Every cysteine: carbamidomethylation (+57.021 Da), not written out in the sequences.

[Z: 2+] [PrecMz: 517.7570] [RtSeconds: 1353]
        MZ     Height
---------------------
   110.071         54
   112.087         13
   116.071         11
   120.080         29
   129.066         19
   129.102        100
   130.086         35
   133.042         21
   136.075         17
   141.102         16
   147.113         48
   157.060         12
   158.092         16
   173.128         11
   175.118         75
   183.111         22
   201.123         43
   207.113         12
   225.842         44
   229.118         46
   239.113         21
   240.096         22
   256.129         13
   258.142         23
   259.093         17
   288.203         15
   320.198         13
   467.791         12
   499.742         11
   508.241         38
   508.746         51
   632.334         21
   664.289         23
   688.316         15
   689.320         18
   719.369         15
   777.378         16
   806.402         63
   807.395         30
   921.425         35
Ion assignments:
y2 +RL 288.203
y5 +TQD 632.334
y6 +S 719.369
y7 +S 806.402
y8 +D 921.425
b2 +LD 229.118
a2 201.123
precursor-H2O(2+) 508.746
imm R-NH3 112.087
Peptide: LDSSTQDRL (very high)
Monoisotopic mass: 1033.5040 Da; Precursor mass error: -4.4 ppm; Precursor neutral mass: 1033.499 Da; Cleavage: one end was not made by the enzyme; Order taken from the database: T5-D7, R8-L9

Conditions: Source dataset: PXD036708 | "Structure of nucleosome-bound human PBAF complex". The sample was prepared from Homo sapiens. PBAF (expressed in Expi293F cells) mixed 1:1 with acetylated nucleosome plus ADP-BeF3, cross-linked with DSS, acetone precipitated, reduced, alkylated, trypsin digested, C18 desalted; EASY-nLC, Q Exactive DDA, pLink2 analysis. The sample: strain: Expi293F; material: purified recombinant PBAF complex bound to acetylated nucleosome; treatment: DSS cross-linking with ADP-BeF3. Enzyme used for proteolysis: trypsin. The mass spectrometer used was Q Exactive, with HCD as the fragmentation method.